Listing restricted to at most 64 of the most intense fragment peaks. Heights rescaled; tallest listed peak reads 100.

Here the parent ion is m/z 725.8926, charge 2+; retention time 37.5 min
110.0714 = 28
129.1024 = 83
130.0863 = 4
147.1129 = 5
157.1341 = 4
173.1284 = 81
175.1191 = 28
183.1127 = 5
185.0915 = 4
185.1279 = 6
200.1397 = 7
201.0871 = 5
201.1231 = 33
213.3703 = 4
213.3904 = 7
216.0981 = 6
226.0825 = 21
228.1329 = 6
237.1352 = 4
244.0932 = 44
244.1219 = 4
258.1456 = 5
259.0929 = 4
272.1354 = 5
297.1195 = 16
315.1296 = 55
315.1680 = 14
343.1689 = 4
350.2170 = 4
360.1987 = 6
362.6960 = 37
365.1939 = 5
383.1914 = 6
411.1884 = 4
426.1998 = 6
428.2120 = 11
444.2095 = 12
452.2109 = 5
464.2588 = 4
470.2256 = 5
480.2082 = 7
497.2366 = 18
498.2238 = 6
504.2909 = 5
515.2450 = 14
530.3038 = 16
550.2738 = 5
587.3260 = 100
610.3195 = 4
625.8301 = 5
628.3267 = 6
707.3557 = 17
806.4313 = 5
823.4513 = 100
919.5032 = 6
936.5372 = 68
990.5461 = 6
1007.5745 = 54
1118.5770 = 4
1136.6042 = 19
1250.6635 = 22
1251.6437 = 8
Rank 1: SLNEALVHGGIANR (confidence 65%) / SLNEALVHGGLANR (confidence 30%)
Interpreted peaks (best match): {"immonium H": 110.0714, "int. AL-28": 157.1341, "a2": 173.1284, "y1": 175.1191, "b2-18": 183.1127, "int. AL": 185.1279, "int. LN-28": 200.1397, "int. EA": 201.0871, "b2": 201.1231, "int. NE-28": 216.0981, "int. NE-18": 226.0825, "int. LN": 228.1329, "int. VH": 237.1352, "int. NE": 244.0932, "y2-17": 272.1354, "int. NEA-18": 297.1195, "int. NEA": 315.1296, "b3": 315.1680, "y3-17": 343.1689, "int. LVH": 350.2170, "y3": 360.1987, "y7^2": 362.6960, "int. HGGI": 365.1939, "b4-18": 426.1998, "int. LNEA": 428.2120, "b4": 444.2095, "b5-18": 497.2366, "b5-17": 498.2238, "y10^2": 504.2909, "b5": 515.2450, "y5": 530.3038, "y6": 587.3260, "b6-18": 610.3195, "y12^2": 625.8301, "b6": 628.3267, "y7-17": 707.3557, "y8-17": 806.4313, "y8": 823.4513, "y9-17": 919.5032, "y9": 936.5372, "y10-17": 990.5461, "y10": 1007.5745, "y12": 1250.6635}

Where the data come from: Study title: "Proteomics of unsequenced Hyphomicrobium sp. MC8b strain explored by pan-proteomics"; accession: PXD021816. Material from Hyphomicrobium sp. MC8b was analysed. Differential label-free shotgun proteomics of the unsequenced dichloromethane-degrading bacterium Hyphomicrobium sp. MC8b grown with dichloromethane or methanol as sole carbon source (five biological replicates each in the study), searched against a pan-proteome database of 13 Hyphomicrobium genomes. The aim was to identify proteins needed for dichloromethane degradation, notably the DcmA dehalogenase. The sample: strain: MC8b; material: cells; medium: mineral minimal medium; time: exponential phase; genome: PRJEB40967. Peptides were produced with trypsin as the protease. Recorded on Q Exactive HF.